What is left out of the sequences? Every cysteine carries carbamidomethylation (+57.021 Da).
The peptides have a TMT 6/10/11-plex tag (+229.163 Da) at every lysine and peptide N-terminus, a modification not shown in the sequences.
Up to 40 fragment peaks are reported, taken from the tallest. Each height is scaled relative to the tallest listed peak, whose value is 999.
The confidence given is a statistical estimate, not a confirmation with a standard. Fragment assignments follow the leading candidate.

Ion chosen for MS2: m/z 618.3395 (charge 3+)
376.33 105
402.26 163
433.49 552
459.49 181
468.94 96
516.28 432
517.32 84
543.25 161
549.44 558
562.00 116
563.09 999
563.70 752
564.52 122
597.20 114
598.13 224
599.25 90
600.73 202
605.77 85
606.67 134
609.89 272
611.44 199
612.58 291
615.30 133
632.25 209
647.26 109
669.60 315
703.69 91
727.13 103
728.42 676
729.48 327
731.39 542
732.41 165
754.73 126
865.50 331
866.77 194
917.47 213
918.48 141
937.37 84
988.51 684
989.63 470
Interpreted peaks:
402.26 → y4
433.49 → y8²⁺
468.94 → y9²⁺
516.28 → y5
517.32 → y5+i
562.00 → y10²⁺
563.09 → b7²⁺
611.44 → y11²⁺
612.58 → prec-H2O³⁺
615.30 → y6
632.25 → b3
669.60 → b9²⁺
728.42 → y7
729.48 → y7+i
731.39 → b4
732.41 → b4+i
865.50 → y8
917.47 → b5
918.48 → b5+i
988.51 → b6
989.63 → b6+i
Rank 1: LCEVWAHLVNGLGR, 0.99
Modified residues: only the fixed ones
Calculated mass: 1851.9981 Da
Precursor error: -0.8 ppm
Share of listed intensity explained: 66%
Bond coverage: 8 of 13
From protein: E3 ubiquitin-protein ligase (PAPYR_5673, A0ABQ8UGX6)
Species: Paratrimastix pyriformis
Order not fixed by the main ion series: L1-E3, G11-R14

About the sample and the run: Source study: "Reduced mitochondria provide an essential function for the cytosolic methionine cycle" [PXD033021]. Sample source (organism): Paratrimastix pyriformis. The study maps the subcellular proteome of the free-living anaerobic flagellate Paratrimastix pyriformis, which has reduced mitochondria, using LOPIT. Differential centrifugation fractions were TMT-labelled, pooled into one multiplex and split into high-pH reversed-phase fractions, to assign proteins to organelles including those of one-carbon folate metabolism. Recorded for this sample: material: cells; tmt channels: differential centrifugation subcellular fractions (LOPIT). Digest: trypsin. The fragmentation method was CID, and the measurements were made on Orbitrap Fusion. MS2 resolution: low (0.5 m/z tolerance).